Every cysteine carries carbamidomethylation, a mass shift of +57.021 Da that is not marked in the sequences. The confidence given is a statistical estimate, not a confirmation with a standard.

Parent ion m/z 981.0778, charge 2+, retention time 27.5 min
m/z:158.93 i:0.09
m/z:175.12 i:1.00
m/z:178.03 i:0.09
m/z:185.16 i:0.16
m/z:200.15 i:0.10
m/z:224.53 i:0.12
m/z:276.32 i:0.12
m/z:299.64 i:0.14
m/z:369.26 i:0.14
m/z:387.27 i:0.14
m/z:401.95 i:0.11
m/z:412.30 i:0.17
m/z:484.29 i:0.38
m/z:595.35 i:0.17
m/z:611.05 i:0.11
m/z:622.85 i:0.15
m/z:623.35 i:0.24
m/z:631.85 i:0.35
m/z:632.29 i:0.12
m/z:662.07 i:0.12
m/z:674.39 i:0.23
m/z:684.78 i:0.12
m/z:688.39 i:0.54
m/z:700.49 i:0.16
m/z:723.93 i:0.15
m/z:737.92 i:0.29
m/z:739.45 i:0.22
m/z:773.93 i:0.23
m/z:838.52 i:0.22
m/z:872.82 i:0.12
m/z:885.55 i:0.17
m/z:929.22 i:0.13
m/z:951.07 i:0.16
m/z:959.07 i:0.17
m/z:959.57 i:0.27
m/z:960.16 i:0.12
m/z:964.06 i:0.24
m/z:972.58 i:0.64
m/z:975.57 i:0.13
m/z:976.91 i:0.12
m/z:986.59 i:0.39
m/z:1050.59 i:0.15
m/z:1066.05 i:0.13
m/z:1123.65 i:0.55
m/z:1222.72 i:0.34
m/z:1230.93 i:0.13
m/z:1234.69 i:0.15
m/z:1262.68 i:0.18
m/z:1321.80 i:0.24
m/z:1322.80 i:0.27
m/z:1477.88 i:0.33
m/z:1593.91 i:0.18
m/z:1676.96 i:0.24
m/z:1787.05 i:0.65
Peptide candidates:
- VIRDGVVVHTGELVALKR [0.99]
Modified residues: none
Formula: C87H153N27O24
Calculated monoisotopic mass: 1960.1582 Da
Share of listed intensity explained: 62%
Cleavages seen: 11 of 17
Protein's organism: Flavobacterium johnsoniae
Labelled peaks:
175.12 y1
185.16 a2
369.26 b3
484.29 b4
622.85 b12-H2O 2+
623.35 b6-NH3
631.85 b12 2+
688.39 b13 2+
737.92 b14 2+
739.45 b7
838.52 b8
885.55 y8
972.58 prec-NH3 2+
975.57 b9
986.59 y9
1123.65 y10
1222.72 y11
1234.69 a12
1262.68 b12
1321.80 y12
1322.80 y12 iso1
1477.88 y14
1787.05 b17

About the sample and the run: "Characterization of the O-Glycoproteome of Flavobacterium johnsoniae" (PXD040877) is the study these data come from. The specimen is from Flavobacterium johnsoniae UW101. Recorded for this sample: strain: UW101; material: soluble fraction; extract: SDS-PAGE gel bands, trypsin digest. The protease here was trypsin. These spectra were measured on Orbitrap Fusion Lumos.